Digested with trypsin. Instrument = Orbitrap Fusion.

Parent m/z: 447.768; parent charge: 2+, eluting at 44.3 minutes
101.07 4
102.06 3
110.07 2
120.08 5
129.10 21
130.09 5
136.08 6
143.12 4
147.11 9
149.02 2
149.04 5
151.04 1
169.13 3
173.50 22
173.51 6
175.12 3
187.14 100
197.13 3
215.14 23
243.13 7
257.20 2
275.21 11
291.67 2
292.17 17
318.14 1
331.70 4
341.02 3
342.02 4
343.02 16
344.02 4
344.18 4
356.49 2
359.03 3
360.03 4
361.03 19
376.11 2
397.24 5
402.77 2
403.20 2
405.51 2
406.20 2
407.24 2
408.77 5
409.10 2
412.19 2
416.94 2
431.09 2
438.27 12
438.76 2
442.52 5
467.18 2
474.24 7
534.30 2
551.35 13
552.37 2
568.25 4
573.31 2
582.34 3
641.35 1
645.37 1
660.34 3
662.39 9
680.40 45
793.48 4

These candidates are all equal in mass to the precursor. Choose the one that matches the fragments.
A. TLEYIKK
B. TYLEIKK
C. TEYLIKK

TLEYIKK, choice A.

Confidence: 95%
Labelled peaks: y1 147.11, y2 275.21, y4 551.35, y5 680.40, y6 793.48, y6 2+ 397.24, b2 215.14, b3 344.18, y1-H2O 129.10, y1-NH3 130.09, y2-H2O 257.20, y5-H2O 662.39, y5-H2O 2+ 331.70, b2-H2O 197.13, a2 187.14, prec-H2O 2+ 438.76, internal-LE 243.13, internal-LEY 406.20, internal-EYIK 534.30, E immonium 102.06, Y immonium 136.08